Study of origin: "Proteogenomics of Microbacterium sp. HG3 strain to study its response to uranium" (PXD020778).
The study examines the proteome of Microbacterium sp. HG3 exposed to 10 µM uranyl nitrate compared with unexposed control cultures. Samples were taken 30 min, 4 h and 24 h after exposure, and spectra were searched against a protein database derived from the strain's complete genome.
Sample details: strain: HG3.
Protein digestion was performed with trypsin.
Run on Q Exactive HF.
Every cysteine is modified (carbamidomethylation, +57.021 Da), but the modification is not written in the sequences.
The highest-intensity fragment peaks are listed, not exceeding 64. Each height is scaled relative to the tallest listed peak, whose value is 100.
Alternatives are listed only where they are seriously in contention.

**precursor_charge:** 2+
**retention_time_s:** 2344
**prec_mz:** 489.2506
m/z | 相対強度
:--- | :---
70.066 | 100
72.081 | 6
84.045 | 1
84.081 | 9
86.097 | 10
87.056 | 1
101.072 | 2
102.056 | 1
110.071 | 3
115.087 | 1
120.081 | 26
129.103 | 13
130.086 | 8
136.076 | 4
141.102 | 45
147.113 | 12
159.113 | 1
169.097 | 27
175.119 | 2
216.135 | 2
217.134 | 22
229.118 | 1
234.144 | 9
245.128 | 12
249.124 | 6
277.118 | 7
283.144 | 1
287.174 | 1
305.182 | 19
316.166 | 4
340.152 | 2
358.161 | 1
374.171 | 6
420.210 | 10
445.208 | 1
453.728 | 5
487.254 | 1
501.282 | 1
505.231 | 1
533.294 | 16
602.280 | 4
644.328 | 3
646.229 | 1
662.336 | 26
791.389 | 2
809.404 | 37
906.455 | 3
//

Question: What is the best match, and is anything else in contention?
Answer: APFEIDASK - 99%

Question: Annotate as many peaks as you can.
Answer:
70.066: imm(P)
84.045: imm(E-18)
84.081: imm(K-17)
86.097: imm(L/I)
102.056: imm(E)
120.081: imm(F)
129.103: y1-18
130.086: y1-17
141.102: a2
147.113: y1
169.097: b2
216.135: y2-18
217.134: internal PF-28
229.118: internal ID
234.144: y2
245.128: internal PF
249.124: internal FE-28
277.118: internal FE
287.174: y3-18
305.182: y3
316.166: b3
340.152: internal EID-18
358.161: internal EID
374.171: internal PFE
420.210: y4
445.208: b4
453.728: y8(2+)
487.254: internal PFEI
505.231: internal FEID
533.294: y5
602.280: internal PFEID
644.328: y6-18
662.336: y6
791.389: y7-18
809.404: y7
906.455: y8